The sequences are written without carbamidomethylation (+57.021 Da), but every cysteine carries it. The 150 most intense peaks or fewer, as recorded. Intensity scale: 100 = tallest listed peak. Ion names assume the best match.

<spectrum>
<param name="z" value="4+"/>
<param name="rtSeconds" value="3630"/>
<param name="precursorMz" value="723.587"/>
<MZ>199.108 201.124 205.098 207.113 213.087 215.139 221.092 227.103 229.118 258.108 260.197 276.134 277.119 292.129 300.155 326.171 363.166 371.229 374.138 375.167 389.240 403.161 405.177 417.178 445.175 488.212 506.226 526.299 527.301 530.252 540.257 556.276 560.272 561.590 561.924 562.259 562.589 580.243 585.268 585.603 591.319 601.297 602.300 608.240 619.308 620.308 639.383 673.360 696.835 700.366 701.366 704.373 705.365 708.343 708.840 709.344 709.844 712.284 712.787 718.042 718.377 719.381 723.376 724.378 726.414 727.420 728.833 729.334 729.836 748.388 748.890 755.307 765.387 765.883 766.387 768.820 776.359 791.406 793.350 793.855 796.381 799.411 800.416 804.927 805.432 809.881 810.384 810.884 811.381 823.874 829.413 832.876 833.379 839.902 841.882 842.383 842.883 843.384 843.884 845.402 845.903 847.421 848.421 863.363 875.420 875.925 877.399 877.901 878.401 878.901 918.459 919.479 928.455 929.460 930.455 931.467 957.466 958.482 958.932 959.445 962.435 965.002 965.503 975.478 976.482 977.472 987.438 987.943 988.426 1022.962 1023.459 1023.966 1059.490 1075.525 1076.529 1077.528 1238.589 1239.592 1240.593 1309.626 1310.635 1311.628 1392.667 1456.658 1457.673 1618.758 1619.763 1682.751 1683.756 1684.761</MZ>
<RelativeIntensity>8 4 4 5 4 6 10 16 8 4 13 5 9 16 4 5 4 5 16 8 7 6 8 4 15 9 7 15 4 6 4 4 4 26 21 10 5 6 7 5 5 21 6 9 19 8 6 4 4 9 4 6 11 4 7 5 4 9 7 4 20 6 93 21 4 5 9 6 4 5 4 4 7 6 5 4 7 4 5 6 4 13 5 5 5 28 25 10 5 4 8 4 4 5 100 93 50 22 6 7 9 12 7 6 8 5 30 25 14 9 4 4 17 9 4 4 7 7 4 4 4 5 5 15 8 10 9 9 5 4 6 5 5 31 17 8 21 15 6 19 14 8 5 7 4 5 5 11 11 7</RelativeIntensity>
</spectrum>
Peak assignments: 260.197 y_2 +LK, 389.240 y_3 +E, 526.299 y_4 +H, 639.383 y_5 +L, 799.411 y_6 +C, 928.455 y_7 +E, 1075.525 y_8 +F, 1238.589 y_9 +Y, 1309.626 y_10 +A, 1456.658 y_11 +M(ox), 728.833 y_11^2+, 793.350 y_12^2+ +E, 1682.751 y_13 +P, 841.882 y_13^2+, 561.590 y_13^3+, 877.399 y_14^2+ +A, 585.268 y_14^3+, 958.932 y_15^2+ +Y, 987.438 y_16^2+ +G, 1022.962 y_17^2+ +A, 276.134 b_3 +AGF, 405.177 b_4 +E, 506.226 b_5 +T, 619.308 b_6 +L, 718.377 b_7 +V, 847.421 b_8 +E, 918.459 b_9 +A, 975.478 b_10 +G, 371.229 y_3-18, 1392.667 y_11-64, 696.835 y_11-64^2+, 1618.758 y_13-64, 809.881 y_13-64^2+, 832.876 y_13-18^2+, 845.402 y_14-64^2+, 488.212 b_5-18, 601.297 b_6-18, 700.366 b_7-18, 829.413 b_8-18, 957.466 b_10-18, 199.108 int. PE-28, 201.124 int. VE-28, 205.098 int. GF, 215.139 int. TL, 221.092 int. GY, 227.103 int. PE, 229.118 int. VE, 258.108 int. EAG, 277.119 int. FE, 292.129 int. AGY, 300.155 int. VEA, 363.166 int. AGYA, 374.138 int. PEM(ox), 445.175 int. APEM(ox), 608.240 int. PEM(ox)AY, 755.307 int. PEM(ox)AYF, 527.301 y_4 M+1, 561.924 y_13^3+ M+1, 562.259 y_13^3+ M+2, 562.589 y_13^3+ M+3, 585.603 y_14^3+ M+1, 602.300 b_6-18 M+1, 620.308 b_6 M+1, 701.366 b_7-18 M+1, 719.381 b_7 M+1, 729.334 y_11^2+ M+1, 729.836 y_11^2+ M+2, 793.855 y_12^2+ M+1, 800.416 y_6 M+1, 810.384 y_13-64^2+ M+1, 810.884 y_13-64^2+ M+2, 811.381 y_13-64^2+ M+3, 833.379 y_13-18^2+ M+1, 842.383 y_13^2+ M+1, 842.883 y_13^2+ M+2, 843.384 y_13^2+ M+3, 845.903 y_14-64^2+ M+1, 848.421 b_8 M+1, 877.901 y_14^2+ M+1, 878.401 y_14^2+ M+2, 878.901 y_14^2+ M+3, 929.460 y_7 M+1, 930.455 y_7 M+2, 931.467 y_7 M+3, 976.482 b_10 M+1, 987.943 y_16^2+ M+1, 1023.459 y_17^2+ M+1, 1023.966 y_17^2+ M+2, 1076.529 y_8 M+1, 1077.528 y_8 M+2, 1239.592 y_9 M+1, 1240.593 y_9 M+2, 1310.635 y_10 M+1, 1311.628 y_10 M+2, 1457.673 y_11 M+1, 1619.763 y_13-64 M+1, 1683.756 y_13 M+1, 1684.761 y_13 M+2
Call: AGFETLVEAGYAPEM(ox)AYFECLHELK [99%]
Formula: C131H191N29O41S2; Calculated monoisotopic mass: 2890.3194 Da; Backbone bonds with an ion: 21 of 24; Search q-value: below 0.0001; Protein match: Ketol-acid reductoisomerase (NADP(+)) (ilvC, Q0KCU2); Position in protein: 208-232; Organism: Cupriavidus necator; Observed mass: 2890.319 Da

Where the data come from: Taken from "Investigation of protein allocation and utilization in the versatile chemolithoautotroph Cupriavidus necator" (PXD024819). The analysed material came from Cupriavidus necator H16. Recorded for this sample: strain: H16 (DSM 428); genome: GCA_000009285.2; material: whole cells; setting: chemostat steady state; medium: minimal medium, ammonium limitation (fructose carbon source); dilution rate: 0.25 per hour. The proteins had been digested by trypsin. Recorded with HCD fragmentation (instrument: Q Exactive HF).